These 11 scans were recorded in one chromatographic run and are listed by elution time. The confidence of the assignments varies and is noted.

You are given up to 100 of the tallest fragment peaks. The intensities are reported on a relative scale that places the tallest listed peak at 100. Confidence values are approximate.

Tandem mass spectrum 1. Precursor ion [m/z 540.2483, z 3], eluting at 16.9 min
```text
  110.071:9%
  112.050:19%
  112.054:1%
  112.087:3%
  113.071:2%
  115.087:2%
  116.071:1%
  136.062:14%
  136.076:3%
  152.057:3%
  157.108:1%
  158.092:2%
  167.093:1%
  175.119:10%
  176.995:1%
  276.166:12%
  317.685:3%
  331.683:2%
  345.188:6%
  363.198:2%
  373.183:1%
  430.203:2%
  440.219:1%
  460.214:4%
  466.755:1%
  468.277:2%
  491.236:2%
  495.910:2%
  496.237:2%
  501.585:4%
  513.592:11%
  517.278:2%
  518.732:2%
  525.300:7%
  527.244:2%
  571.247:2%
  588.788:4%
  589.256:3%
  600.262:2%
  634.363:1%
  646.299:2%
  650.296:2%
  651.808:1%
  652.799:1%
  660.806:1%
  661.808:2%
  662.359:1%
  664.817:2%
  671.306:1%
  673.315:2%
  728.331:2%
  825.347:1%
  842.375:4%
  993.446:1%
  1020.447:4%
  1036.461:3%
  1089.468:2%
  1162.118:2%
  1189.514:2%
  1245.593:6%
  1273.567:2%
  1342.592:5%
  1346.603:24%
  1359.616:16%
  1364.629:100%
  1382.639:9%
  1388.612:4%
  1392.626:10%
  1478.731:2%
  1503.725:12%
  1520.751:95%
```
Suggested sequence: (+304.21)-YGHNREDS(+79.97)TR, 98%
Mods: a TMTpro tag on the N-terminus and phosphorylation on S8
Calculated mass: 1617.7221 Da
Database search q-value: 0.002
Taxon: Rattus norvegicus
Peak annotations:
m/z 110.07: H immonium
m/z 112.09: R-NH3 immonium
m/z 136.08: Y immonium
m/z 157.11: y1-H2O
m/z 158.09: y1-NH3
m/z 175.12: y1
m/z 276.17: y2
m/z 331.68: b3++
m/z 345.19: y3-H3PO4
m/z 373.18: y6-H3PO4++
m/z 430.20: y7-H3PO4++
m/z 460.21: y4-H3PO4
m/z 466.76: b5++
m/z 468.28: b1
m/z 525.30: b2
m/z 527.24: y9-H3PO4++
m/z 588.79: b7++
m/z 589.26: y5-H3PO4
m/z 634.36: a3
m/z 662.36: b3
m/z 1245.59: b8-H3PO4

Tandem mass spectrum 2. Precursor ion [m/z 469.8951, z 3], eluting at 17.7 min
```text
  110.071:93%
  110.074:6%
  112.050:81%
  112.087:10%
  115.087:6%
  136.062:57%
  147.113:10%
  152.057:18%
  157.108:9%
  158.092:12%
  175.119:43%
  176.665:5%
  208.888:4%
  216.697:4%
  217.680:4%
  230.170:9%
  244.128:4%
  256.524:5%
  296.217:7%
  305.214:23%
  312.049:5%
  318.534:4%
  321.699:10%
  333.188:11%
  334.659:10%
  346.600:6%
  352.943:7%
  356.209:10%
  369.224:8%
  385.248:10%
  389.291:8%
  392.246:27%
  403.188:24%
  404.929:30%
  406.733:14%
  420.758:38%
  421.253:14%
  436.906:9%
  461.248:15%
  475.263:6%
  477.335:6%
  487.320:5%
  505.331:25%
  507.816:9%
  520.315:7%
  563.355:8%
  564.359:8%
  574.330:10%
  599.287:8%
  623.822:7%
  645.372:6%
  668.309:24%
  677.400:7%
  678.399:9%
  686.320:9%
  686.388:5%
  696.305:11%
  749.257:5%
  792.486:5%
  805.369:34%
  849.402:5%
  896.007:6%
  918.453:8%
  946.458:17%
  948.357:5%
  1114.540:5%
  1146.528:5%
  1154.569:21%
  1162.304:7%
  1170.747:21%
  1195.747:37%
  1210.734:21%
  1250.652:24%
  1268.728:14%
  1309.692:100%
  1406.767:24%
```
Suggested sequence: (+304.21)-SIHS(+79.97)EHSAR, 99%
Mods: a TMTpro tag on the N-terminus and phosphorylation on S4
Calculated mass: 1406.6628 Da
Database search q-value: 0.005
Peak annotations:
m/z 110.07: H immonium
m/z 112.09: R-NH3 immonium
m/z 157.11: y1-H2O
m/z 158.09: y1-NH3
m/z 175.12: y1
m/z 305.21: intact tag
m/z 321.70: b3++
m/z 333.19: y3
m/z 334.66: y6-H3PO4++
m/z 356.21: b4-H3PO4++
m/z 392.25: b1
m/z 403.19: y7-H3PO4++
m/z 477.34: a2
m/z 487.32: b2-H2O
m/z 505.33: b2
m/z 599.29: y5
m/z 668.31: y6-H3PO4
m/z 749.26: y6-NH3
m/z 805.37: y7-H3PO4
m/z 918.45: y8-H3PO4

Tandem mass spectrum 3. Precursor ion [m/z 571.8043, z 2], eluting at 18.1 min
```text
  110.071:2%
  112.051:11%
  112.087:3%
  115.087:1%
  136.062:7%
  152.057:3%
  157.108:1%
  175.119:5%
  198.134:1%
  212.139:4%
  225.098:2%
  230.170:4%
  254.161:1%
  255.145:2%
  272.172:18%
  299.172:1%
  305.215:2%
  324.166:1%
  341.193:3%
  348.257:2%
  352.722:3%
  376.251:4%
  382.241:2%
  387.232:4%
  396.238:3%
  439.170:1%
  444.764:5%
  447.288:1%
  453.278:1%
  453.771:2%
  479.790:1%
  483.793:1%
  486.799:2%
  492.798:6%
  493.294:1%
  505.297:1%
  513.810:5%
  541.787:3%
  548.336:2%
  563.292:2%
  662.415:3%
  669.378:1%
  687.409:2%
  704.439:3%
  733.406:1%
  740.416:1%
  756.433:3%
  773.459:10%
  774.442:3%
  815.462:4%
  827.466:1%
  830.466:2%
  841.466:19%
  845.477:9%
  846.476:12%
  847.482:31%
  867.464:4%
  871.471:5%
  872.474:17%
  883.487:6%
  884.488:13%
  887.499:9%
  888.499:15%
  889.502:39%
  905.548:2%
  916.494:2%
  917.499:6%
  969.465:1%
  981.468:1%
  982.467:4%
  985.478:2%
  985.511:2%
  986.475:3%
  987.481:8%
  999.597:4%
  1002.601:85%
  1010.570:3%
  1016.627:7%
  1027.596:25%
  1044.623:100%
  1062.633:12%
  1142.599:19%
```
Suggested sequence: (+304.21)-AATRS(+79.97)PR, 90%
Mods: a TMTpro tag on the N-terminus and phosphorylation on S5
Calculated mass: 1141.5930 Da
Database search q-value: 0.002
Taxon: Rattus norvegicus
Peak annotations:
m/z 112.09: R-NH3 immonium
m/z 157.11: y1-H2O
m/z 175.12: y1
m/z 254.16: y2-H2O
m/z 255.15: y2-NH3
m/z 272.17: y2
m/z 305.22: intact tag
m/z 341.19: y3-H3PO4
m/z 348.26: a1
m/z 352.72: b4++
m/z 376.25: b1
m/z 387.23: b5-H3PO4++
m/z 439.17: y3
m/z 447.29: b2
m/z 548.34: b3
m/z 563.29: prec-NH3++
m/z 669.38: y6-H3PO4
m/z 687.41: b4-NH3
m/z 704.44: b4
m/z 773.46: b5-H3PO4
m/z 1142.60: prec

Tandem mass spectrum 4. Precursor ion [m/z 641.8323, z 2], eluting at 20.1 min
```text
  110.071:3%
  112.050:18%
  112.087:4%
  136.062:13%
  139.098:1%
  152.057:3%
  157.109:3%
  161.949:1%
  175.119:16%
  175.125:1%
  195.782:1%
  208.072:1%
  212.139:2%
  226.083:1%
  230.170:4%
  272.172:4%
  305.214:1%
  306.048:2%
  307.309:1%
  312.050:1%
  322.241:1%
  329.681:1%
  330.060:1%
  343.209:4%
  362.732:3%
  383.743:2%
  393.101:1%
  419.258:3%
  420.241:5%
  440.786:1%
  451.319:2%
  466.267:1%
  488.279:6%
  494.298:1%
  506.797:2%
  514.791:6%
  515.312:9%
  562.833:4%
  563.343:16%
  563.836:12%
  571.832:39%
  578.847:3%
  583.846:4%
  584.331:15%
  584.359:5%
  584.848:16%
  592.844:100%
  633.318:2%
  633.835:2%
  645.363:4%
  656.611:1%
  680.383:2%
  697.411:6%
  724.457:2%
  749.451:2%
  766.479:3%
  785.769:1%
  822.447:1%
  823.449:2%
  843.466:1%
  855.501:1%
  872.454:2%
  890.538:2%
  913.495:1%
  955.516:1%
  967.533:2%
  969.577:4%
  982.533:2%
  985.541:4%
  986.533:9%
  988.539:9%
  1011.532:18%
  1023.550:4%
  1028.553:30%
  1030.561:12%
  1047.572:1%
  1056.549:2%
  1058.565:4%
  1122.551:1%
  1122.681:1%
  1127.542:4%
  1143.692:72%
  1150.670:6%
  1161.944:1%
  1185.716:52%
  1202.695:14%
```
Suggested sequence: (+304.21)-GGS(+79.97)PTRAPR, 99%
Mods: a TMTpro tag on the N-terminus and phosphorylation on S3
Calculated mass: 1281.6515 Da
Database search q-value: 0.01
Taxon: Rattus norvegicus
Peak annotations:
m/z 112.09: R-NH3 immonium
m/z 157.11: y1-H2O
m/z 175.12: y1
m/z 272.17: y2
m/z 305.21: intact tag
m/z 343.21: y3
m/z 419.26: b2
m/z 488.28: b3-H3PO4
m/z 592.84: prec-H3PO4++
m/z 633.32: prec-NH3++
m/z 680.38: y6-NH3
m/z 697.41: y6
m/z 823.45: y8-H3PO4

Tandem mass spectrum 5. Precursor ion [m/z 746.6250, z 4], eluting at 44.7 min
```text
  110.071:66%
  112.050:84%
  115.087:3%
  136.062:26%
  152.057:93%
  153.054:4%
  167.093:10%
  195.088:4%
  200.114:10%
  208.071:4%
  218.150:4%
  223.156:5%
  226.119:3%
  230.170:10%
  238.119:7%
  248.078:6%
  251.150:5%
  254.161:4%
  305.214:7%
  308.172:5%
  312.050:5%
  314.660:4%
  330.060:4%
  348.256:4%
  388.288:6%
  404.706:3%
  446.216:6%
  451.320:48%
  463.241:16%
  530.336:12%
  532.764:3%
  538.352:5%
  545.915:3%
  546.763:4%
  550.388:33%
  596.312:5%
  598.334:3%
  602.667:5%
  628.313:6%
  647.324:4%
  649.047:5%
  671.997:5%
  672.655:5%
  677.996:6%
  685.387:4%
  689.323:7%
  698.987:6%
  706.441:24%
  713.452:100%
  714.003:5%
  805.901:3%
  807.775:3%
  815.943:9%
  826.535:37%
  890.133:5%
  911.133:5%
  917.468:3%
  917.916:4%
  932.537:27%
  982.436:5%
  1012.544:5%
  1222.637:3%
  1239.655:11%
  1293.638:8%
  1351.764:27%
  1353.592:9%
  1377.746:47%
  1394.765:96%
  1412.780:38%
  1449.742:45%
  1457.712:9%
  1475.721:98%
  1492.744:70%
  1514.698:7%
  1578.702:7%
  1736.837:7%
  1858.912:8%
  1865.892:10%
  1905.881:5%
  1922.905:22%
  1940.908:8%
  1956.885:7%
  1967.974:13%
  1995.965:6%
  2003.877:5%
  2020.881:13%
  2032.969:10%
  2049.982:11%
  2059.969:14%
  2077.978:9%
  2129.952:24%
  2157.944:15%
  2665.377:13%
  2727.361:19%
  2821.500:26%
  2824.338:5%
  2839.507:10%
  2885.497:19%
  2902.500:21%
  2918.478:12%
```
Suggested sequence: (+304.21)-QS(+79.97)PTHEM(+15.99)NPRGAQEGHIYVK(+304.21), 80%; or (+304.21)-QSPT(+79.97)HEM(+15.99)NPRGAQEGHIYVK(+304.21), 10%
Too few site-determining ions to place the modification firmly.
Peak annotations (top candidate):
m/z 110.07: H immonium
m/z 305.21: intact tag
m/z 308.17: internal-GHI
m/z 451.32: y1
m/z 545.92: b11+++
m/z 550.39: y2
m/z 713.45: y3
m/z 826.54: y4
m/z 917.92: b13++
m/z 982.44: b14++
m/z 1514.70: b10-CH4SO
m/z 1578.70: b10
m/z 1736.84: b13-H3PO4
m/z 1865.89: b14-H3PO4
m/z 1922.91: b15-H3PO4
m/z 1956.89: b15-CH4SO
m/z 2003.88: b15-NH3
m/z 2020.88: b15
m/z 2059.97: b16-H3PO4
m/z 2129.95: a16
m/z 2157.94: b16

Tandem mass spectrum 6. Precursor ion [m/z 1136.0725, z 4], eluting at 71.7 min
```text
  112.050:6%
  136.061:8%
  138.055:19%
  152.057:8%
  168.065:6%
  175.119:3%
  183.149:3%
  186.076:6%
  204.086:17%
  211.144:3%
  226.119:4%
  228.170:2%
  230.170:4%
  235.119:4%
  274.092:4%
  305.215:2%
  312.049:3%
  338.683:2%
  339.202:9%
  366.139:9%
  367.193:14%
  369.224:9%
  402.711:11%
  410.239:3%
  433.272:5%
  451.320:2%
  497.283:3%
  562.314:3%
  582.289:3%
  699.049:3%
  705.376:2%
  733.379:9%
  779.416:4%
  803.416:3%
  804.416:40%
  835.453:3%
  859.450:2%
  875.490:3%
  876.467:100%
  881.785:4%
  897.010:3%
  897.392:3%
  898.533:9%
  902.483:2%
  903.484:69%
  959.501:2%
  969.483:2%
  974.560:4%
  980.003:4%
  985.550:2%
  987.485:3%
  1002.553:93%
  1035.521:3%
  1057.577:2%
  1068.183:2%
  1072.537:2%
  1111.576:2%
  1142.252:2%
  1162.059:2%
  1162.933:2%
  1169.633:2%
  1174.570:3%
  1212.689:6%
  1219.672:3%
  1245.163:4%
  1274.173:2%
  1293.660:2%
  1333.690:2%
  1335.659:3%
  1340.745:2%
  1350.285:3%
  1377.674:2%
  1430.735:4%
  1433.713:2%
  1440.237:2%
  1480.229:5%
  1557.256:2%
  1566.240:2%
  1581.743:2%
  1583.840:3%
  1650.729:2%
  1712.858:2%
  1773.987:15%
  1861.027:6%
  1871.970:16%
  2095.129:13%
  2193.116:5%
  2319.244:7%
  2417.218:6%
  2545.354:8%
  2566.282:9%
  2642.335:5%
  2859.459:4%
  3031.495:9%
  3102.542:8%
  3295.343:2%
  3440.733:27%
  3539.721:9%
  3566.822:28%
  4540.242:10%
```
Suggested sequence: (+304.21)-QENGAVVPLQAGDGEEGPAPQPHSPPSTK(+304.21)T(+79.97)PPANGAPPR, 65%; or (+304.21)-QENGAVVPLQAGDGEEGPAPQPHSPPS(+79.97)TK(+304.21)TPPANGAPPR, 25%; or (+304.21)-QENGAVVPLQAGDGEEGPAPQPHSPPST(+79.97)K(+304.21)TPPANGAPPR, 10%
Too few site-determining ions to place the modification firmly.
Taxon: Rattus norvegicus
Peak annotations (top candidate):
m/z 175.12: y1
m/z 183.15: internal-PL-CO
m/z 211.14: internal-PL
m/z 226.12: internal-PQ
m/z 235.12: internal-PH
m/z 305.22: intact tag
m/z 339.20: internal-PLQ
m/z 369.22: y3
m/z 410.24: internal-PLQA
m/z 433.27: b1
m/z 497.28: y5
m/z 562.31: b2
m/z 582.29: internal-PLQAGD
m/z 733.38: b4
m/z 779.42: y8
m/z 804.42: b5
m/z 875.49: a6
m/z 876.47: y9
m/z 881.79: y23+++
m/z 903.48: b6
m/z 959.50: y10-H3PO4
m/z 974.56: a7
m/z 980.00: y16++
m/z 1002.55: b7
m/z 1111.58: prec-H3PO4++++
m/z 1212.69: b9
m/z 1293.66: y22++
m/z 1335.66: b24++
m/z 1340.75: b10
m/z 1430.74: y26-H3PO4++
m/z 1583.84: b13
m/z 1773.99: y15-H3PO4
m/z 1861.03: y16-H3PO4
m/z 1871.97: y15
m/z 2095.13: y18-H3PO4
m/z 2193.12: y18
m/z 2545.35: y23-H3PO4
m/z 3539.72: y32

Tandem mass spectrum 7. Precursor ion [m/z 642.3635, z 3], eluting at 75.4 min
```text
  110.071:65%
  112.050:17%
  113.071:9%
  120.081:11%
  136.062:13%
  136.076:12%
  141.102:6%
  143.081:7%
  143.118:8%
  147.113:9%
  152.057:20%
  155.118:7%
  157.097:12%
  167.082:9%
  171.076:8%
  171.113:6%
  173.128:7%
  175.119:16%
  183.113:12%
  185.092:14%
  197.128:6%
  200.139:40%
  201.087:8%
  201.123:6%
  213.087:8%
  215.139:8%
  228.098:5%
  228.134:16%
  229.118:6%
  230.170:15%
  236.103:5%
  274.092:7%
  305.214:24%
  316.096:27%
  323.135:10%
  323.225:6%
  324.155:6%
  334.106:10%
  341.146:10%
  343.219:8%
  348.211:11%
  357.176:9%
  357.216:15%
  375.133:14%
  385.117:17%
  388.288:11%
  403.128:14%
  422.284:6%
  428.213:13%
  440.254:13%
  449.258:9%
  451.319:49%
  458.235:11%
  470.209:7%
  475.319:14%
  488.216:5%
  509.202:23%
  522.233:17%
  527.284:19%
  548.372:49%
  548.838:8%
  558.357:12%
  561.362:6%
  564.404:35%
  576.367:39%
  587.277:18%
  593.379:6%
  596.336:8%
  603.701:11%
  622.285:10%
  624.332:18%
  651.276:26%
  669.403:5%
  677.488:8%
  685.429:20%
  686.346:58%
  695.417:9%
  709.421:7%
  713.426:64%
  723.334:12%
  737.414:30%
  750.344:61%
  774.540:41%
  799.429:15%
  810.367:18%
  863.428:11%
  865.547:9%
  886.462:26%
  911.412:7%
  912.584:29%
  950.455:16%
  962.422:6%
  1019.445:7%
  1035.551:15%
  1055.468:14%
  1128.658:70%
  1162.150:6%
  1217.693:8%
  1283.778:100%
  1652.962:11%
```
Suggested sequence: (+304.21)-GLTHPSSS(+79.97)PLLK(+304.21), 85%; or (+304.21)-GLTHPS(+79.97)SSPLLK(+304.21), 10%; or (+304.21)-GLTHPSS(+79.97)SPLLK(+304.21), 5%
Too few site-determining ions to place the modification firmly.
Mods: a TMTpro tag on the N-terminus, phosphorylation on S8 and a TMTpro tag on K12
Calculated mass: 1924.0680 Da
Taxon: Rattus norvegicus
Peak annotations (top candidate):
m/z 110.07: H immonium
m/z 305.21: intact tag
m/z 348.21: b4-H2O++
m/z 357.22: b4++
m/z 422.28: y5-H3PO4++
m/z 440.25: b6-H2O++
m/z 449.26: b6++
m/z 451.32: y1
m/z 475.32: b2
m/z 527.28: b8-H3PO4++
m/z 548.37: a3
m/z 558.36: b3-H2O
m/z 564.40: y2
m/z 576.37: b3
m/z 677.49: y3
m/z 685.43: a4
m/z 695.42: b4-H2O
m/z 713.43: b4
m/z 774.54: y4

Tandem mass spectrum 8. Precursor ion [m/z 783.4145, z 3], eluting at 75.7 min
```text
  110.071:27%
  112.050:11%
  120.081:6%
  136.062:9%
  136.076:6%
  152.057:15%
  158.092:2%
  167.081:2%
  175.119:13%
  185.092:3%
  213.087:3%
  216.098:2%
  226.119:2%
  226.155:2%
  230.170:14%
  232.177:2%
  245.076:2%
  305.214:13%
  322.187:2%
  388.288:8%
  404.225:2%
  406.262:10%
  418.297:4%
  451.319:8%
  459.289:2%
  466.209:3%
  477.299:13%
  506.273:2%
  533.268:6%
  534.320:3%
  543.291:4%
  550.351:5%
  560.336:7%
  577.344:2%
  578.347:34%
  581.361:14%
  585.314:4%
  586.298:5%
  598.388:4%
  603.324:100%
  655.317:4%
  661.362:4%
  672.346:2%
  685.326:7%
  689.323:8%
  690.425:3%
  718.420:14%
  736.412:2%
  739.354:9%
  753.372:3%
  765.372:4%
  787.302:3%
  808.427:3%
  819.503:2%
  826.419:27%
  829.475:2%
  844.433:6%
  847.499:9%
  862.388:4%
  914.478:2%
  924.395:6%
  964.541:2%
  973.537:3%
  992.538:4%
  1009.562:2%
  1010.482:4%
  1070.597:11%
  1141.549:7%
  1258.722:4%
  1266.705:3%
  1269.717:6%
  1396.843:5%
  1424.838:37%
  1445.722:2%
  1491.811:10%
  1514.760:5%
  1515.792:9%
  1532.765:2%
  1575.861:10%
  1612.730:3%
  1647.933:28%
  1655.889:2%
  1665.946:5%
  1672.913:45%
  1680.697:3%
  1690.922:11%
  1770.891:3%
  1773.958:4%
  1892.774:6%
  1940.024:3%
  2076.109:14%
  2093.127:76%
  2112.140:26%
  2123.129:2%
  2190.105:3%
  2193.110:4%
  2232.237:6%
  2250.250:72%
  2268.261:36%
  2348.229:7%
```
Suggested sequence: (+304.21)-TATPPGYK(+304.21)PGS(+79.97)PPSFR, 99%
Mods: a TMTpro tag on the N-terminus, a TMTpro tag on K8 and phosphorylation on S11
Calculated mass: 2347.2223 Da
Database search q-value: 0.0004
Taxon: Rattus norvegicus
Peak annotations:
m/z 120.08: F immonium
m/z 136.08: Y immonium
m/z 158.09: y1-NH3
m/z 167.08: internal-PS-H2O
m/z 175.12: y1
m/z 185.09: internal-PS
m/z 305.21: intact tag
m/z 322.19: y2
m/z 406.26: b1
m/z 459.29: b2-H2O
m/z 477.30: b2
m/z 506.27: y4
m/z 550.35: a3
m/z 560.34: b3-H2O
m/z 578.35: b3
m/z 585.31: y5-H2O
m/z 586.30: y5-NH3
m/z 603.32: y5
m/z 672.35: y6-H3PO4
m/z 826.42: y8-H3PO4
m/z 829.48: b6
m/z 847.50: internal-PPGYK(+304.21)
m/z 924.40: y8
m/z 964.54: a7
m/z 992.54: b7
m/z 1258.72: y9-H3PO4
m/z 1396.84: a8
m/z 1424.84: b8
m/z 1575.86: y12-H3PO4
m/z 1647.93: b11-H3PO4
m/z 1672.91: y13-H3PO4
m/z 1770.89: y13
m/z 1773.96: y14-H3PO4
m/z 1940.02: b13
m/z 2348.23: prec

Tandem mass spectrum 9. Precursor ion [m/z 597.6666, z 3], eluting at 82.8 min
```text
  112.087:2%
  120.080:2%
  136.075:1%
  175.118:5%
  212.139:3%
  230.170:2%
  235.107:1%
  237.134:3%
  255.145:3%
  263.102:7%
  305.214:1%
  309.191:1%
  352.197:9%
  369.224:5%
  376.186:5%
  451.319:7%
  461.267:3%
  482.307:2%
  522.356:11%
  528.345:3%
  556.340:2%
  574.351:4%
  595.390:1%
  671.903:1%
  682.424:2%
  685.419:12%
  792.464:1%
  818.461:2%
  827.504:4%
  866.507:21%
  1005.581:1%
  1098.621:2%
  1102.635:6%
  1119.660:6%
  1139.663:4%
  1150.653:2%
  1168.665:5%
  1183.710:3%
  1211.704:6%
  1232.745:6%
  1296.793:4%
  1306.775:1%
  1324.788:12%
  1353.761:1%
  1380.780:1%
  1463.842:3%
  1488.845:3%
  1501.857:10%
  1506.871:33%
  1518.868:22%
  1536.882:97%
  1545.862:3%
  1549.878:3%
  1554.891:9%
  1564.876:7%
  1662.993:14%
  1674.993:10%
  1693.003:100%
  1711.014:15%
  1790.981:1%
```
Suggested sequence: (+304.21)-S(+79.97)SLPRPSSILPPR, 70%; or (+304.21)-SS(+79.97)LPRPSSILPPR, 30%
Too few site-determining ions to place the modification firmly.
Taxon: Rattus norvegicus
Peak annotations (top candidate):
m/z 112.09: R-NH3 immonium
m/z 175.12: y1
m/z 255.15: y2-NH3
m/z 305.21: intact tag
m/z 352.20: y3-NH3
m/z 369.22: y3
m/z 461.27: b2-H3PO4
m/z 482.31: y4
m/z 574.35: b3-H3PO4
m/z 595.39: y5
m/z 682.42: y6
m/z 827.50: b5-H3PO4
m/z 866.51: y8
m/z 1005.58: y9-NH3
m/z 1098.62: b8-H3PO4
m/z 1102.64: y10-NH3
m/z 1119.66: y10
m/z 1211.70: b9-H3PO4
m/z 1232.75: y11
m/z 1324.79: b10-H3PO4
m/z 1790.98: prec

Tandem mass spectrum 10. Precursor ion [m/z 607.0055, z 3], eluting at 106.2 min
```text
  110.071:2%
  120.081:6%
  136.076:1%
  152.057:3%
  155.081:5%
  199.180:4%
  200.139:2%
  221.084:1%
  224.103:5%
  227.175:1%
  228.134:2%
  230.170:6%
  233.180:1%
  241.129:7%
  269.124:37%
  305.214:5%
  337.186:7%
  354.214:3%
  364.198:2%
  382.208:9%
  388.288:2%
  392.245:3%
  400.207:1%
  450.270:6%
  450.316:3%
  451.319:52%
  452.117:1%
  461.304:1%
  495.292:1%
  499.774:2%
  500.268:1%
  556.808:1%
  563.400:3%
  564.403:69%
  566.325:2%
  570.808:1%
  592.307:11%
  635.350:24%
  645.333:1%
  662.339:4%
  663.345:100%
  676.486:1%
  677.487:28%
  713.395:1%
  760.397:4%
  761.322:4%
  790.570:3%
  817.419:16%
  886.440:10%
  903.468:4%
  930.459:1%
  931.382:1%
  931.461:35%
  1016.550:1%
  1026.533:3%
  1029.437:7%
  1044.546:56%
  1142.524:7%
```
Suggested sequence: (+304.21)-SMS(+79.97)APGNLLLK(+304.21), 98%
Mods: a TMTpro tag on the N-terminus, phosphorylation on S3 and a TMTpro tag on K11
Calculated mass: 1817.9972 Da
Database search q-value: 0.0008
Taxon: Rattus norvegicus
Peak annotations:
m/z 155.08: internal-PG
m/z 199.18: internal-LL-CO
m/z 200.14: internal-NL-CO
m/z 227.18: internal-LL
m/z 228.13: internal-NL
m/z 269.12: internal-PGN
m/z 305.21: intact tag
m/z 382.21: internal-PGNL
m/z 392.25: b1
m/z 451.32: y1
m/z 495.29: a2
m/z 564.40: y2
m/z 592.31: b3-H3PO4
m/z 663.35: b4-H3PO4
m/z 677.49: y3
m/z 760.40: b5-H3PO4
m/z 761.32: b4
m/z 790.57: y4
m/z 817.42: b6-H3PO4
m/z 931.46: b7-H3PO4
m/z 1029.44: b7
m/z 1044.55: b8-H3PO4
m/z 1142.52: b8

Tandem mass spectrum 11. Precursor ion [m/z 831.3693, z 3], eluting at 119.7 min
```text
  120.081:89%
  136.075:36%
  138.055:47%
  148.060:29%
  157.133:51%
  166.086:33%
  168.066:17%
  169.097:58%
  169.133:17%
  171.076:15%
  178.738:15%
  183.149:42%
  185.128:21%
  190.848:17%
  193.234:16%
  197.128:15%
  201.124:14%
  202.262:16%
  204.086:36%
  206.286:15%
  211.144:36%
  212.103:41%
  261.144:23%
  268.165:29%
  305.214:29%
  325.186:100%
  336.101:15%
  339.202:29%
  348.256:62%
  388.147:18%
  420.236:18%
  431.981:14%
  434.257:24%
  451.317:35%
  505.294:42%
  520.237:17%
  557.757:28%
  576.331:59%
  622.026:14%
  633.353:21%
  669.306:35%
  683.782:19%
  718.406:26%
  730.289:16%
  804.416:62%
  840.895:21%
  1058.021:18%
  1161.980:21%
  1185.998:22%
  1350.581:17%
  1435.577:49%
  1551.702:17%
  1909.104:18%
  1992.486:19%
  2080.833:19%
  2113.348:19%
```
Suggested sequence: (+304.21)-EAAGGNDS(+79.97)SGATS(+79.97)PINPAVALE, 45%; or (+304.21)-EAAGGNDSS(+79.97)GATS(+79.97)PINPAVALE, 20%; or (+304.21)-EAAGGNDS(+79.97)S(+79.97)GATSPINPAVALE, 10%
Too few site-determining ions to place the modification firmly.
Peak annotations (top candidate):
m/z 148.06: y1
m/z 261.14: y2
m/z 305.21: intact tag
m/z 434.26: b1
m/z 505.29: b2
m/z 576.33: b3
m/z 633.35: b4
m/z 804.42: b6

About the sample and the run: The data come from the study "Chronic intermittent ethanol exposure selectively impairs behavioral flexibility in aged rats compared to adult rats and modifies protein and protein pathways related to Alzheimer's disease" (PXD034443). Source organism: Rattus norvegicus. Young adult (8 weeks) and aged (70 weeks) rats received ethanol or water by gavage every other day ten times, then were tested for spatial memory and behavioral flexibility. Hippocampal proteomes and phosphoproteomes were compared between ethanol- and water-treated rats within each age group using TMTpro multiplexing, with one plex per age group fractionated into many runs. Conditions of this sample: material: hippocampus; time: young adult (8 weeks old at start); extract: phosphopeptide enrichment; tmt mix: ethanol gavage and water gavage rats; fraction: 10. The peptides result from digestion with trypsin. Acquired on Q Exactive HF.